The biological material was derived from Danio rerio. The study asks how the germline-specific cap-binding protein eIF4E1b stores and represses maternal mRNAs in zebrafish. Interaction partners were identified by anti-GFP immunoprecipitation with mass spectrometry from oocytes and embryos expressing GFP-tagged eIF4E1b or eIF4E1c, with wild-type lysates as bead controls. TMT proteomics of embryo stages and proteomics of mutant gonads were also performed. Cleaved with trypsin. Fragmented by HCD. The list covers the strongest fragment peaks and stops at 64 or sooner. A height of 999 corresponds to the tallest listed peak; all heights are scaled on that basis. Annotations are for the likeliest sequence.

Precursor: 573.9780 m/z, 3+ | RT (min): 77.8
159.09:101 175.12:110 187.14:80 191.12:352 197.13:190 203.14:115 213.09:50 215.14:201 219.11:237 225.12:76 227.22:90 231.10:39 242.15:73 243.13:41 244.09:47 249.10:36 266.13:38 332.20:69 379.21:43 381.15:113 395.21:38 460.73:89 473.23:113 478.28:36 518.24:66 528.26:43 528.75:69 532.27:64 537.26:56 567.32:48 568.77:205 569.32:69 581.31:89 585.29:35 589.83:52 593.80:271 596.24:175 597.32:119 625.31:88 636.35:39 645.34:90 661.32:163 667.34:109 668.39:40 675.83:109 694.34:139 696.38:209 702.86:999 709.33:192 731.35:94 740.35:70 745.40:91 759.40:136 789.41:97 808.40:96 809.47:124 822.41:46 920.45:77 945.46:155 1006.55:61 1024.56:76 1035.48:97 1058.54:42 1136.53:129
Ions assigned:
  191.12 a2
  203.14 y2
  219.11 b2
  332.20 b3
  379.21 internal LQH
  381.15 internal HQD
  478.28 internal LQHV
  569.32 a5
  581.31 b10 2+
  597.32 b5
  645.34 b11 2+
  668.39 a6
  694.34 b12-NH3 2+
  696.38 b6
  702.86 b12 2+
  759.40 b13 2+
  809.47 b7
  1006.55 b9-H2O
  1024.56 b9
Possible identities:
1) AFLQHVISQHQDLLA [99%]
PTMs: none; Error: +1.0 ppm; Explained intensity: 43%; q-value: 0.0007; Organism: Danio rerio; Cleavage: one end was not made by the enzyme; Order not fixed by the main ion series: A1-F2, Q4-H5, S8-Q9, L14-A15